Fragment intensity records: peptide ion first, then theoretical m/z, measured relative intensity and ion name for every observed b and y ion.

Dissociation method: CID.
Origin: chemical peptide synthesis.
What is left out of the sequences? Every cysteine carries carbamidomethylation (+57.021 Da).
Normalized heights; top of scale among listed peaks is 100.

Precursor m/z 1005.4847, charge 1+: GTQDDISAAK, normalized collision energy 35
(289.187 4) y3
(376.219 73) y4
(402.162 4) b4
(489.303 100) y5
(517.189 19) b5
(604.330 87) y6
(630.273 21) b6
(717.305 18) b7
(719.357 16) y7
(788.342 13) b8
(847.416 16) y8
(859.379 49) b9
(948.463 1) y9

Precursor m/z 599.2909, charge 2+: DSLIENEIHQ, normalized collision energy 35
(203.066 2) b2
(284.135 19) y2
(316.150 27) b3
(397.219 14) y3
(429.234 30) b4
(441.719 4) y7^2+
(498.261 21) y8^2+
(526.262 15) y4
(541.777 4) y9^2+
(558.277 15) b5
(640.305 31) y5
(672.320 4) b6
(769.348 100) y6
(801.362 9) b7
(882.432 44) y7
(914.447 13) b8
(995.516 4) y8
(1051.505 6) b9

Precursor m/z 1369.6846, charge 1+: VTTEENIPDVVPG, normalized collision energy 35
(583.309 9) y6
(787.383 11) b7
(939.478 4) y9
(999.463 1) b9
(1098.531 22) b10
(1169.568 4) y11
(1197.600 100) b11
(1294.652 2) b12

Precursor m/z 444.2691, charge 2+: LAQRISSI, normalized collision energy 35
(132.102 6) y1
(185.128 24) b2
(219.134 45) y2
(288.179 5) y5^2+
(306.166 13) y3
(313.187 11) b3
(335.206 5) b6^2+
(352.208 19) y6^2+
(378.722 21) b7^2+
(387.727 11) y7^2+
(419.250 7) y4
(469.288 15) b4
(575.351 21) y5
(582.372 39) b5
(669.404 100) b6
(703.410 74) y6
(756.436 37) b7
(774.447 21) y7

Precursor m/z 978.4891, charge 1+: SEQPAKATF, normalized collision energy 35
(345.140 4) b3
(442.193 3) b4
(466.266 20) y4
(513.230 15) b5
(537.303 1) y5
(634.356 100) y6
(641.325 18) b6
(712.362 95) b7
(762.414 10) y7
(813.410 62) b8

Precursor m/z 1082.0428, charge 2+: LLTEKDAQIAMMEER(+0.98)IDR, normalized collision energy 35
(328.223 2) b3
(403.230 40) y3
(457.266 12) b4
(542.306 3) b10^2+
(560.315 10) y4
(585.361 23) b5
(673.346 11) b12^2+
(689.358 17) y5
(696.834 2) y11^2+
(700.388 65) b6
(771.425 36) b7
(789.866 1) y13^2+
(802.389 8) b14^2+
(818.400 23) y6
(853.914 22) y14^2+
(880.932 11) b15^2+
(899.483 48) b8
(918.435 6) y15^2+
(937.474 2) b16^2+
(949.441 49) y7
(968.959 30) y16^2+
(994.987 15) b17^2+
(1012.567 100) b9
(1025.501 11) y17^2+
(1083.604 3) b10
(1151.518 100) y9
(1214.645 37) b11
(1264.602 49) y10
(1345.685 32) b12
(1392.661 26) y11
(1463.698 30) y12
(1474.728 20) b13
(1578.725 43) y13
(1603.771 24) b14
(1706.820 4) y14
(1760.856 3) b15
(1873.940 3) b16
(1988.967 14) b17

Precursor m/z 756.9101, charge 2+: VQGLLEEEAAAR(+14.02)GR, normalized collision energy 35
(228.134 16) b2
(232.140 15) y2
(285.156 41) b3
(372.709 17) y7^2+
(398.240 46) b4
(402.257 7) y3
(437.230 48) y8^2+
(473.294 8) y4
(501.752 14) y9^2+
(511.324 11) b5
(544.331 17) y5
(558.294 20) y10^2+
(614.836 23) y11^2+
(615.369 88) y6
(640.366 12) b6
(641.344 12) b12^2+
(643.347 100) y12^2+
(669.854 4) b13^2+
(707.376 20) y13^2+
(744.411 51) y7
(769.409 6) b7
(873.454 52) y8
(898.452 16) b8
(969.489 8) b9
(1002.496 17) y9
(1040.526 13) b10
(1111.563 6) b11
(1115.580 24) y10
(1281.680 28) b12
(1285.686 8) y12
(1338.701 18) b13

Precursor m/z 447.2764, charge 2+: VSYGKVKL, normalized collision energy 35
(132.102 3) y1
(187.108 34) b2
(260.197 8) y2
(350.171 2) b3
(354.226 89) y6^2+
(359.265 8) y3
(381.729 33) b7^2+
(397.742 65) y7^2+
(407.193 3) b4
(487.360 5) y4
(535.287 27) b5
(544.382 37) y5
(634.356 15) b6
(707.445 100) y6
(762.451 17) b7
(794.477 33) y7

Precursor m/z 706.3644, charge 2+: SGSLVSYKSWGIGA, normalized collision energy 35
(232.093 2) b3
(260.160 1) y3
(317.182 7) y4
(345.177 9) b4
(359.698 2) y7^2+
(444.245 39) b5
(484.745 1) y9^2+
(503.261 6) y5
(531.277 8) b6
(548.277 2) b10^2+
(576.788 4) b11^2+
(590.293 8) y6
(633.330 35) b12^2+
(634.338 20) y12^2+
(661.841 24) b13^2+
(662.848 3) y13^2+
(694.341 9) b7
(718.388 22) y7
(822.436 24) b8
(881.452 30) y8
(909.468 8) b9
(968.484 100) y9
(1067.552 26) y10
(1095.547 20) b10
(1152.568 18) b11
(1265.652 8) b12

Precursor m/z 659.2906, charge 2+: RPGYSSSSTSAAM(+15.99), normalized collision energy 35
(237.090 26) y2
(254.161 2) b2
(308.127 7) y3
(395.159 8) y4
(411.691 2) b8^2+
(462.215 3) b9^2+
(474.246 1) b4
(496.207 13) y5
(505.731 12) b10^2+
(541.249 5) b11^2+
(561.278 9) b5
(576.768 100) b12^2+
(583.239 10) y6
(648.310 10) b6
(670.271 2) y7
(735.342 14) b7
(757.303 4) y8
(822.374 27) b8
(844.335 1) y9
(923.422 12) b9
(1010.454 30) b10
(1064.420 2) y11
(1081.491 65) b11
(1152.528 93) b12
(1161.473 5) y12

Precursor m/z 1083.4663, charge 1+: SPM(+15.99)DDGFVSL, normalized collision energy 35
(447.154 8) b4
(562.181 21) b5
(619.203 4) b6
(637.319 2) y6
(752.346 2) y7
(766.271 21) b7
(865.340 100) b8
(899.382 9) y8
(952.372 33) b9
(996.434 3) y9

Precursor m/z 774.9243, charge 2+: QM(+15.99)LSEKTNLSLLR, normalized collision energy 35
(488.319 33) y4
(637.377 33) y11^2+
(710.895 67) y12^2+
(715.446 67) y6
(816.494 100) y7
(944.589 100) y8
(1160.663 33) y10
(1273.747 33) y11

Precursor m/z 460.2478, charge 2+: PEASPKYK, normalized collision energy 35
(147.113 6) y1
(227.103 44) b2
(298.140 12) b3
(310.176 14) y2
(347.200 2) y6^2+
(385.172 11) b4
(387.195 5) b7^2+
(411.721 5) y7^2+
(438.271 14) y3
(482.225 1) b5
(535.324 23) y4
(610.320 11) b6
(622.356 19) y5
(693.393 100) y6
(773.383 14) b7
(822.436 21) y7

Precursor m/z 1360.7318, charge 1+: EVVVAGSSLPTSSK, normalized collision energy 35
(427.255 2) b4
(498.292 5) b5
(519.277 100) y5
(555.314 6) b6
(632.361 19) y6
(642.346 5) b7
(719.393 21) y7
(729.378 4) b8
(806.425 26) y8
(842.462 7) b9
(863.447 49) y9
(934.484 49) y10
(1033.552 32) y11
(1132.621 22) y12
(1214.626 4) b13
(1231.689 10) y13